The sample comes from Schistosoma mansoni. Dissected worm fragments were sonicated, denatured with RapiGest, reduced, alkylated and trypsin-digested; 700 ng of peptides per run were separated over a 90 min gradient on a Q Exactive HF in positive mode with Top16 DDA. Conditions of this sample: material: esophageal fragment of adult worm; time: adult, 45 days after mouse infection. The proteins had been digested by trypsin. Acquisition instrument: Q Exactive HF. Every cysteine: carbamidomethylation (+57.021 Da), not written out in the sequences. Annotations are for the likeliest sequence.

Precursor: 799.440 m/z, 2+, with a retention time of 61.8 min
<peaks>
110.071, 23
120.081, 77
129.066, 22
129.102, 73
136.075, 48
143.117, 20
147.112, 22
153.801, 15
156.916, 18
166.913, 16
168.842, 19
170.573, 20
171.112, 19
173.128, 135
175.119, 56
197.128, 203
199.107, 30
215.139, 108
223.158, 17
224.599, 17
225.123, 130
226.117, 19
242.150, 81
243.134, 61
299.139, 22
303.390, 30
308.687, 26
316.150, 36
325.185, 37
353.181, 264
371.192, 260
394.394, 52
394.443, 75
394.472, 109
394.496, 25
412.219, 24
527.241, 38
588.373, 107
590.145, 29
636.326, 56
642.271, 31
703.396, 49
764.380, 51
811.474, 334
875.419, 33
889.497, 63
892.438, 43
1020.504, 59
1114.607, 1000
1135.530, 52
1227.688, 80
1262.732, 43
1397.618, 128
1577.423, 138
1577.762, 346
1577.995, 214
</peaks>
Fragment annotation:
| m/z | ion |
|---|---|
| 147.11 | y1 +K |
| 588.37 | y5 |
| 703.40 | y6 +D |
| 889.50 | y8 +SV |
| 1114.61 | y10 +PQ |
| 1227.69 | y11 +L |
| 243.13 | b2 +EI |
| 371.19 | b3 +Q |
| 129.10 | y1-H2O |
| 225.12 | b2-H2O |
| 353.18 | b3-H2O |
| 215.14 | a2 |
| 226.12 | internal PQ |
| 242.15 | internal IQ |
| 412.22 | internal PQSV |
| 527.24 | internal PQSVD |
Match: EIQLPQSVDLNTLK - almost certain
Modifications: none
Elemental formula: C70H120N18O24
Calculated mass: 1596.8723 Da
Backbone bonds with an ion: 7 of 13
Taxon: Schistosoma mansoni
Looks chimeric with: SIDFDQQQWQFR (2+, m/z 799.37): y1 175.12, b3 316.15, y4 636.33, y5 764.38, y6 892.44, y7 1020.50, y8 1135.53, y10 1397.62